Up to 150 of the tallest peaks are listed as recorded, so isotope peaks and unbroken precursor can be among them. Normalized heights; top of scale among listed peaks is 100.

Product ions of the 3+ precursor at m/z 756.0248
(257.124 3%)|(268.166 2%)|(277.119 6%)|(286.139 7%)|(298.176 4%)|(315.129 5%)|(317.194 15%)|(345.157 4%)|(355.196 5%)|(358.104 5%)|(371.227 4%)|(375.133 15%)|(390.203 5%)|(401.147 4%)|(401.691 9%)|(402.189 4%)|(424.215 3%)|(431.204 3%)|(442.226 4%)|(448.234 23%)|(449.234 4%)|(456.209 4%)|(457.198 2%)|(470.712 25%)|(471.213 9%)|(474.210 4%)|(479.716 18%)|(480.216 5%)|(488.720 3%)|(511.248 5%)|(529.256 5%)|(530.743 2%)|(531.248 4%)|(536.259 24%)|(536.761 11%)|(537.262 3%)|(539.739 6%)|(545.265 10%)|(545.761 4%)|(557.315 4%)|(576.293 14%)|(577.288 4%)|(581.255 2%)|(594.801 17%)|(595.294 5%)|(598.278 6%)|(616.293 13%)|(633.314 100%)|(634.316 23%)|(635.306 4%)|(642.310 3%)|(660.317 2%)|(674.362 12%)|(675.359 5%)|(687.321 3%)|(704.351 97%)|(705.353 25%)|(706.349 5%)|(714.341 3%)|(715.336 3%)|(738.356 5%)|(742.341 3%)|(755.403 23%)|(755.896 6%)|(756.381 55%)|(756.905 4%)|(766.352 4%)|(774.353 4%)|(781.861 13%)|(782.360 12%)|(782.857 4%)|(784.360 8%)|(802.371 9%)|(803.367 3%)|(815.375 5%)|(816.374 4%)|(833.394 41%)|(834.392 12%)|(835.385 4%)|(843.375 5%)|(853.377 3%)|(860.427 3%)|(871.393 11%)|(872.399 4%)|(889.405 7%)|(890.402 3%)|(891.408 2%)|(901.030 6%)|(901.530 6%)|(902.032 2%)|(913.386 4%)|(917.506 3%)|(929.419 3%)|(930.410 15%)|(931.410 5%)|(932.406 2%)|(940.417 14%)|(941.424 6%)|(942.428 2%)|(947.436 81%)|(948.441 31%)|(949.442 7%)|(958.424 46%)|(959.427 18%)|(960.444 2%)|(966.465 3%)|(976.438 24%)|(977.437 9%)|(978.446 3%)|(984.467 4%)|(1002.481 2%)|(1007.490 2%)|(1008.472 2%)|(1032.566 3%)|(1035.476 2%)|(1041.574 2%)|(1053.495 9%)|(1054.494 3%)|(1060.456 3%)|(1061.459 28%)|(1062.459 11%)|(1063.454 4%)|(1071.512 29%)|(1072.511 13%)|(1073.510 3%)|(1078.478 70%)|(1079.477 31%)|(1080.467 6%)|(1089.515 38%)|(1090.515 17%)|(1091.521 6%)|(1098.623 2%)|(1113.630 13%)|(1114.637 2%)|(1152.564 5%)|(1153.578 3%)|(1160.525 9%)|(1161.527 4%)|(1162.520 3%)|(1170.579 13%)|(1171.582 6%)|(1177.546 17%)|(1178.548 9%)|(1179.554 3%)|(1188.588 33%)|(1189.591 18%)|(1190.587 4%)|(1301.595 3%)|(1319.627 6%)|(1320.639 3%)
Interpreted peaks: 317.194 [y3 +AAR], 448.234 [y4 +M], 576.293 [y5 +Q], 633.314 [y6 +G], 704.351 [y7 +A], 833.394 [y8 +E], 947.436 [y9 +N], 1078.478 [y10 +M], 539.739 [y10(2+)], 1177.546 [y11 +V], 298.176 [b3 +SPL], 355.196 [b4 +G], 442.226 [b5 +S], 529.256 [b6 +S], 616.293 [b7 +S], 802.371 [b8 +W], 889.405 [b9 +S], 976.438 [b10 +S], 1089.515 [b11 +L], 1188.588 [b12 +V], 1319.627 [b13 +M], 431.204 [y4-NH3], 687.321 [y7-NH3], 815.375 [y8-H2O], 929.419 [y9-H2O], 930.410 [y9-NH3], 1060.456 [y10-H2O], 1061.459 [y10-NH3], 530.743 [y10-H2O(2+)], 1160.525 [y11-NH3], 424.215 [b5-H2O], 511.248 [b6-H2O], 598.278 [b7-H2O], 784.360 [b8-H2O], 871.393 [b9-H2O], 958.424 [b10-H2O], 1071.512 [b11-H2O], 1170.579 [b12-H2O], 948.441 [a10], 257.124 [AGQ internal], 268.166 [PLG internal], 315.129 [NEA internal], 345.157 [VMN internal], 375.133 [MNE internal], 449.234 [y4+i], 634.316 [y6+i], 705.353 [y7+i], 803.367 [b8+i], 816.374 [y8-H2O+i], 834.392 [y8+i], 872.399 [b9-H2O+i], 890.402 [b9+i], 891.408 [b9+2i], 931.410 [y9-NH3+i], 932.406 [y9-NH3+2i], 949.442 [a10+i], 959.427 [b10-H2O+i], 977.437 [b10+i], 978.446 [b10+2i], 1062.459 [y10-NH3+i], 1063.454 [y10-NH3+2i], 1072.511 [b11-H2O+i], 1073.510 [b11-H2O+2i], 1079.477 [y10+i], 1090.515 [b11+i], 1091.521 [b11+2i], 1161.527 [y11-NH3+i], 1171.582 [b12-H2O+i], 1178.548 [y11+i], 1179.554 [y11+2i], 1189.591 [b12+i], 1190.587 [b12+2i], 1320.639 [b13+i]
Top candidate: SPLGSSSWSSLVMNEAGQMAAR (very strong)
PTMs: none
Formula: C94H152N28O33S2
Precursor error: +0.3 ppm
Backbone bonds with an ion: 17 of 21
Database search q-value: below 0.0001
Protein match: MYXO-CTERM domain-containing protein (MXAN_5453, Q1D177)
Organism: Myxococcus xanthus
Observed mass: 2265.053 Da
Order taken from the database: S1-L3, A20-R22

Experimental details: Taxon: Myxococcus xanthus DK 1622. Experimental condition: strain: DK1622 background; material: cells. Proteolysis: trypsin. The measurements used Orbitrap Exploris 480 as the mass spectrometer and HCD for fragmentation.